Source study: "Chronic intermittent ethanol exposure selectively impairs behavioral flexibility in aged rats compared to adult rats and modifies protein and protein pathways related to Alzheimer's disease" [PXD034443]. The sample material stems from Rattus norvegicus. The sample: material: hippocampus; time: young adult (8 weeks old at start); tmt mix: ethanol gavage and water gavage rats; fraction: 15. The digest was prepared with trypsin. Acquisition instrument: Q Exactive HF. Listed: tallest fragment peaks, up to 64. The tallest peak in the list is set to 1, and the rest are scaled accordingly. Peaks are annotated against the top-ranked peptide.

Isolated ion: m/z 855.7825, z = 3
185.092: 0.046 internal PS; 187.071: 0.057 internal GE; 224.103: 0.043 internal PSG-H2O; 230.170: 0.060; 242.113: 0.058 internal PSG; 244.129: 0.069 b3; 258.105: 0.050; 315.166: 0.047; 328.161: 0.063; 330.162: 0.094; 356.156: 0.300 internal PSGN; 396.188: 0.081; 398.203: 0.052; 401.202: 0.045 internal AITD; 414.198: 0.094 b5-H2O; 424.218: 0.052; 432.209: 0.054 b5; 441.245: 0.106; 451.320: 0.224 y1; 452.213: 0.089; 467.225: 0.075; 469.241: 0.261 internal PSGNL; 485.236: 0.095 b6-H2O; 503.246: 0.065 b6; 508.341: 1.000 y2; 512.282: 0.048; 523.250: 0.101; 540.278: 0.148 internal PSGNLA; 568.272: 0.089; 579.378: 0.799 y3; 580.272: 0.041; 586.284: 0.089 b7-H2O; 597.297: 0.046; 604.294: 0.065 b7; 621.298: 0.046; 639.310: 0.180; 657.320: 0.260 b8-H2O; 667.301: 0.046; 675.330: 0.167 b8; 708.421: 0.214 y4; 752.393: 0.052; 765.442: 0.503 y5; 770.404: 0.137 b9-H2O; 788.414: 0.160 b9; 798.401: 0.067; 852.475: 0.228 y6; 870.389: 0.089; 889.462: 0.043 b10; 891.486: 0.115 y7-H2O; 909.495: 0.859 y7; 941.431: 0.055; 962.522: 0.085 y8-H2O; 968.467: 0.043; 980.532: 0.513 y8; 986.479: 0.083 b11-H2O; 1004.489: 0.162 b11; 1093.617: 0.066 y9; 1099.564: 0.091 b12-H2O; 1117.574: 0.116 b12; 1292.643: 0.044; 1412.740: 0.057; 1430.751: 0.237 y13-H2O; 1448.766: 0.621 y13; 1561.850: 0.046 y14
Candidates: {"SGVSTATAITDIPSGNLAGSGEAGK[+304.2071]": "99%"}
PTMs: a TMTpro tag on K25 | Theoretical neutral mass: 2564.3254 Da | Precursor mass error: +0.1 ppm | Intensity explained: 82% | Bond coverage: 18 of 24 | From protein: Coronin-1B (Coro1b, O89046) | Location: 423-447 | Observed mass: 2564.326 Da | Residues the ladder does not order: S1-V3, S4-T5, P13-N16